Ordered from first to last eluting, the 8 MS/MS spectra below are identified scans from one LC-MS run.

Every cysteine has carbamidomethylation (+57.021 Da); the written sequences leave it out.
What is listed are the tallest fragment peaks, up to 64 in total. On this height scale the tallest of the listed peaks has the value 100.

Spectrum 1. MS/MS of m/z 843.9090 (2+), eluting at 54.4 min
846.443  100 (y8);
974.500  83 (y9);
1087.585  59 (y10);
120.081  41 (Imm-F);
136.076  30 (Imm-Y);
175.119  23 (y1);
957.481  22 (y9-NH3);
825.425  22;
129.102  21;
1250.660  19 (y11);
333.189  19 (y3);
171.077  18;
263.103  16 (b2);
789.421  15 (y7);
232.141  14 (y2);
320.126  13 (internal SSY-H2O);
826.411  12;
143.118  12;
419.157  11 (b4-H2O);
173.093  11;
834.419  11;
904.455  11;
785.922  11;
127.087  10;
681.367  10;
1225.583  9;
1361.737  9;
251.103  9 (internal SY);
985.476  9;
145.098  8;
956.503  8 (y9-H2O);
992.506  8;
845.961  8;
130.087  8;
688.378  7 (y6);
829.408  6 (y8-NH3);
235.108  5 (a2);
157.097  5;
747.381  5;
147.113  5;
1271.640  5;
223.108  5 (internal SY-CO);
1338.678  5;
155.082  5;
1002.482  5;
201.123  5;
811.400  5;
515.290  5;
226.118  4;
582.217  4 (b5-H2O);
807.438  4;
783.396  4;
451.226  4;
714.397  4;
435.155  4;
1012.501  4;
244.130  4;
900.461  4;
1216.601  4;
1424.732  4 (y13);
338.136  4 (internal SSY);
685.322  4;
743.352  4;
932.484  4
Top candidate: FN[+0.9840]SSYLQGTNQITGR
Estimated probability: 99%
Mods: deamidation on N2
Protein: Apolipoprotein B-100 (APOB, P04114)
Position in protein: 1522-1536

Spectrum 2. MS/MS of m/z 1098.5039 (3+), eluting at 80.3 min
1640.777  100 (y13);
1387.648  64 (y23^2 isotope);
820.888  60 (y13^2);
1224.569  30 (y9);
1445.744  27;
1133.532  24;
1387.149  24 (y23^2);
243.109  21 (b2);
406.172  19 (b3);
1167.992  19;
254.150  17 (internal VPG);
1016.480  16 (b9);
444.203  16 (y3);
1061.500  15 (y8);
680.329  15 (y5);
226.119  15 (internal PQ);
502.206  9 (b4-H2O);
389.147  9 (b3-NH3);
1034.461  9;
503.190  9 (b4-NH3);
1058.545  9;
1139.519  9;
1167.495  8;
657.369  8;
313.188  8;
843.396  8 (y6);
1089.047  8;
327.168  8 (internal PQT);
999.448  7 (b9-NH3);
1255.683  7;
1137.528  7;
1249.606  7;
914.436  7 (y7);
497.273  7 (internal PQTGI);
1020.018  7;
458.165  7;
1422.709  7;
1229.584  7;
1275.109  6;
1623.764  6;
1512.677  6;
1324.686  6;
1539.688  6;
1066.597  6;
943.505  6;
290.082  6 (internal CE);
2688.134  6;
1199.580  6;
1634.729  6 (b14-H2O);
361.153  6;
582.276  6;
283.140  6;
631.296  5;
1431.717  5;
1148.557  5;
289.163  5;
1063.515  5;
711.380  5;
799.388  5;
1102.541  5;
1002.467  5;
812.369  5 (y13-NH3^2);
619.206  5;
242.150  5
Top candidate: QNYNPQTGIFTCEVPGVYYFAYHVHCK via the M+1 peak
Estimated probability: 90%
Mods: only the fixed ones
Protein: Collagen alpha-1(VIII) chain (COL8A1, P27658)
Position in protein: 644-670

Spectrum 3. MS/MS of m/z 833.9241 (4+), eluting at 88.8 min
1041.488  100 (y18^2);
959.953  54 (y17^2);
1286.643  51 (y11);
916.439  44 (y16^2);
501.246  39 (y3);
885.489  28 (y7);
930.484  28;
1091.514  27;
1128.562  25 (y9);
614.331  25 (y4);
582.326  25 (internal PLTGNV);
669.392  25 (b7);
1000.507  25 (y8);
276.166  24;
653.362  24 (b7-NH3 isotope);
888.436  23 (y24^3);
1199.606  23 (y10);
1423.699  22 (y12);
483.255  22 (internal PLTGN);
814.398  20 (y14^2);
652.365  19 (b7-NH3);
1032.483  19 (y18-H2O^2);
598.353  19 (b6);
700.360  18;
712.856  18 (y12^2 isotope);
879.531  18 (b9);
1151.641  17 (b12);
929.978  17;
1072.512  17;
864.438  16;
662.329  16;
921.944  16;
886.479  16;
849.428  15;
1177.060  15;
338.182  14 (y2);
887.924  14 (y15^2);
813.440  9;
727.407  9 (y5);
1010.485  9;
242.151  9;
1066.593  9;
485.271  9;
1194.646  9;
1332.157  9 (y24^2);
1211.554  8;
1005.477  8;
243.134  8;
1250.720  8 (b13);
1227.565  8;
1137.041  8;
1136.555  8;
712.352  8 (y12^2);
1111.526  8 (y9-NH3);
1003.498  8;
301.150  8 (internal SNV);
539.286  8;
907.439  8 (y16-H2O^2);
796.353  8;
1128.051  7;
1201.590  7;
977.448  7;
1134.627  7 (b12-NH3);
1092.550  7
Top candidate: LALSNVAPLTGNVYSGFGFHSAQDSALLYYR via the M+1 peak
Estimated probability: 90%
Mods: none
Protein: Laminin subunit alpha-5 (LAMA5, O15230)
Position in protein: 3135-3165

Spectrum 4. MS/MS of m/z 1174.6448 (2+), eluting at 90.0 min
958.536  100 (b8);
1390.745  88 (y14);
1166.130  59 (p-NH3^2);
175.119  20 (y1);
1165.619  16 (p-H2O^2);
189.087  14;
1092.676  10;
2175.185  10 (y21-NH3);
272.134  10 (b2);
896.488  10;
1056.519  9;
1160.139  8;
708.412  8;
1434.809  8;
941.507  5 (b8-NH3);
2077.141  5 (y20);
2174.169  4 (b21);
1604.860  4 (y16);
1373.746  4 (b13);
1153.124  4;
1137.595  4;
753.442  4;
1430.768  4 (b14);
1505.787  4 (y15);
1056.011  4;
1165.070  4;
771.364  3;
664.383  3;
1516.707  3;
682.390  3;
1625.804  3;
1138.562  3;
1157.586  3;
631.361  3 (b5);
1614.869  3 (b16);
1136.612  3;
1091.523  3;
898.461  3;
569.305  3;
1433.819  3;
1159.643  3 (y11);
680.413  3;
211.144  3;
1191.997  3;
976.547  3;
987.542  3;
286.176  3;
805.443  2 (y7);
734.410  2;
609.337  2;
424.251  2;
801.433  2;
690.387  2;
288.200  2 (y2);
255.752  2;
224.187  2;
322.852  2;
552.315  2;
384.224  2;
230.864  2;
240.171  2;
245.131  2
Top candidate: RDIVFLVDGSSALGLANFNAIR
Estimated probability: 99%
Mods: none
Protein: Collagen alpha-3(VI) chain (COL6A3, P12111)
Position in protein: 444-465

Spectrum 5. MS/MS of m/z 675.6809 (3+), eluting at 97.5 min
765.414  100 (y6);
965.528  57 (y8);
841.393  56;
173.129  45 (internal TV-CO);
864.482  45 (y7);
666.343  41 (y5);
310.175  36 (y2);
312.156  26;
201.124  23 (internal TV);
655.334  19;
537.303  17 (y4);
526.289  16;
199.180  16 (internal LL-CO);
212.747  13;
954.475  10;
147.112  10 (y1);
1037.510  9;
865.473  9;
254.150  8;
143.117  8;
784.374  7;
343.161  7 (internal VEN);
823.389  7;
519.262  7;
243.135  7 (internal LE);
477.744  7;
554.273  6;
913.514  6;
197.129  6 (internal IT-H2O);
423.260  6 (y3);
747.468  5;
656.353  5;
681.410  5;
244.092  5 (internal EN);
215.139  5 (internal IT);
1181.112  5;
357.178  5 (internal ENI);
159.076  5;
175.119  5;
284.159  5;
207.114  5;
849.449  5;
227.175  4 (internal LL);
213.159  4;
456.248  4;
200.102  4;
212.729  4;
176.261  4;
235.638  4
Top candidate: [+42.0106]-M[+15.9949]TDLLEEGITVVENIYK
Estimated probability: 90%
Mods: acetylation on the N-terminus and oxidation on M1
Protein: Syntaxin-binding protein 3 (STXBP3, O00186)
Position in protein: 51-67

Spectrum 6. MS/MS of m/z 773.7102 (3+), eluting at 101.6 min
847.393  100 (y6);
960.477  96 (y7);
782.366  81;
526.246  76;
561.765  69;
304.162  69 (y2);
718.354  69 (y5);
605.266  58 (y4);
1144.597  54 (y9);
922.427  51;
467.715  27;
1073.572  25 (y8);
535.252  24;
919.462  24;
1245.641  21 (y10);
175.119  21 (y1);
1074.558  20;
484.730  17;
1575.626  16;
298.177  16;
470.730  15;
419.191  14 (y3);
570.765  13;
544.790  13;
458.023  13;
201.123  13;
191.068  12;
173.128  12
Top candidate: [+42.0106]-M[+15.9949]EILDNNWTALLELWDER
Estimated probability: 90%
Mods: acetylation on the N-terminus and oxidation on M1
Protein: Spectrin alpha chain, erythrocytic 1 (SPTA1, P02549)
Position in protein: 451-468

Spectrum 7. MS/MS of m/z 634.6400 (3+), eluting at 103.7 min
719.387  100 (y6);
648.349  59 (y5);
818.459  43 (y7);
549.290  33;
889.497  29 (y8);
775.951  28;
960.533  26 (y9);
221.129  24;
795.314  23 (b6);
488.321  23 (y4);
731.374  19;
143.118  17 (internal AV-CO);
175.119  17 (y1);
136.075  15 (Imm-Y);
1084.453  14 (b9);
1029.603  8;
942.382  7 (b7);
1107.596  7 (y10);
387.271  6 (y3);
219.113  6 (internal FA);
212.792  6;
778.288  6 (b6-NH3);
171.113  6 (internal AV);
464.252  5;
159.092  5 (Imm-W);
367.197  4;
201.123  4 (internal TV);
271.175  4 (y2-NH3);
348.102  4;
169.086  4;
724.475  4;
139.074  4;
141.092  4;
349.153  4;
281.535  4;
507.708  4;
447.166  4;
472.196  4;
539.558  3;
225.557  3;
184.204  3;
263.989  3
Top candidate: YGQ[+0.9840]CWVFAAVACTVLR
Estimated probability: 99%
Mods: deamidation on Q3
Protein: Protein-glutamine gamma-glutamyltransferase 2 (TGM2, P21980)
Position in protein: 274-289

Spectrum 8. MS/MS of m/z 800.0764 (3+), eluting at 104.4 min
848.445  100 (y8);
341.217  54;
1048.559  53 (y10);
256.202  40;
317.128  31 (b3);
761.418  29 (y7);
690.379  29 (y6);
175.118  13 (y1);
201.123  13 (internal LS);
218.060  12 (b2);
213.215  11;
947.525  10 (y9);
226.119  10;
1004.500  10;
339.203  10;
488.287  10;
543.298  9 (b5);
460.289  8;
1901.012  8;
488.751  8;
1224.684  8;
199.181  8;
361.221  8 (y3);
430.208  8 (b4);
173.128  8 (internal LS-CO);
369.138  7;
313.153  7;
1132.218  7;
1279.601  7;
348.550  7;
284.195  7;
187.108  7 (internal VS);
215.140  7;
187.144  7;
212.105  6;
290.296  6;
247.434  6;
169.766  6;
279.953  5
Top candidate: GCVLLSYLN[+0.9840]ETVTVSASLESVR
Estimated probability: 95%
Mods: deamidation on N9
Protein: Alpha-2-macroglobulin (A2M, P01023)
Position in protein: 47-68

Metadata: Sampled organism(s): Homo sapiens. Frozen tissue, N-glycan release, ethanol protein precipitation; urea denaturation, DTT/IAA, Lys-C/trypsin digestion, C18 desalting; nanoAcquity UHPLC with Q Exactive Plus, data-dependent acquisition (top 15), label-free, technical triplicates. Sample conditions: material: lung tissue; clinical group: adjacent non-malignant lung tissue; method: nanoLC-MS/MS, Q Exactive Plus, data-dependent, label-free. Protein cleavage by trypsin. Tandem mass spectra were obtained by HCD.